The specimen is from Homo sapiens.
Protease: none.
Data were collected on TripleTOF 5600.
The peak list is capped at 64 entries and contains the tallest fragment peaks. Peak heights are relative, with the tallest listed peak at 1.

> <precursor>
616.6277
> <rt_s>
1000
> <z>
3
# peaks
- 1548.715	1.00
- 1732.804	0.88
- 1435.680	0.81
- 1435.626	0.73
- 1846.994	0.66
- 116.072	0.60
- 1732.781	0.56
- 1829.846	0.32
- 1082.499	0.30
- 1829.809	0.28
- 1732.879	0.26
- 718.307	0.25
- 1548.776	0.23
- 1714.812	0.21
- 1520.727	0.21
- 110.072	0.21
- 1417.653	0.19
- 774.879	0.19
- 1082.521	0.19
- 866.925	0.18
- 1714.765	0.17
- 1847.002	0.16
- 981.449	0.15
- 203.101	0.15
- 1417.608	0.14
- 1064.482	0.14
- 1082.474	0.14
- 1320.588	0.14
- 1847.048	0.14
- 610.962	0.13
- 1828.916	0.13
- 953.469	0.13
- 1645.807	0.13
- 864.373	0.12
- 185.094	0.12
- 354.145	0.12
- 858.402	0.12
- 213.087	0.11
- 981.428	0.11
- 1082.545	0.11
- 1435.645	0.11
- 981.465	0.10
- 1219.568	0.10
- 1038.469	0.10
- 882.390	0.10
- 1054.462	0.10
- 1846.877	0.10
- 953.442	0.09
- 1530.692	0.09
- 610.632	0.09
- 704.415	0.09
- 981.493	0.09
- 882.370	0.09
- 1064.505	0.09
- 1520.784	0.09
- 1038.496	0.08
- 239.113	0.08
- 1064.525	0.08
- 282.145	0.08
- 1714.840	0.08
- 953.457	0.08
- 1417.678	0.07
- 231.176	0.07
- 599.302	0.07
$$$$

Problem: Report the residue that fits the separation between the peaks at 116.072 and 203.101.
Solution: The spacing comes out at 87.029. That corresponds to serine (S), residue mass 87.032.

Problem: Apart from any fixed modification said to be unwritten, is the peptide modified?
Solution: Negative.

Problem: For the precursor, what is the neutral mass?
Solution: 1846.861 Da, which is the difference m/z − 1.00728 multiplied by 3.

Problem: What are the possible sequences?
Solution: SGERFTCTVTHTDLPSP
Probability correct: 99%
Could also be: -

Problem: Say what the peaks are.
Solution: 116.072 = y1; 203.101 = y2; 882.370 = b8; 981.449 = b9; 1082.499 = b10; 1219.568 = b11; 1320.588 = b12; 1435.626 = b13; 718.307 = b13(2+); 1548.715 = b14; 774.879 = b14(2+); 1645.807 = b15; 1732.804 = b16; 866.925 = b16(2+); 185.094 = y2-H2O; 282.145 = y3-H2O; 864.373 = b8-H2O; 1064.482 = b10-H2O; 1417.608 = b13-H2O; 1530.692 = b14-H2O; 1714.765 = b16-H2O; 858.402 = b16-NH3(2+); 953.457 = a9; 1520.727 = a14; 610.632 = precursor-H2O(3+); 610.962 = precursor-NH3(3+); 239.113 = int. TH; 354.145 = int. HTD; 110.072 = imm. H

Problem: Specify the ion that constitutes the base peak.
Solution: The ion at m/z 1548.715 is b14, corresponding to the first 14 residues (SGERFTCTVTHTDL), charge 1+.

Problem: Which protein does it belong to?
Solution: Immunoglobulin heavy constant mu (IGHM, P01871), residues 297 to 313; number of other genes with the same peptide: 1.

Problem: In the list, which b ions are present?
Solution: b8, b9, b10, b11, b12, b13, b14, b15 and b16.

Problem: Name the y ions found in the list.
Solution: y1 and y2.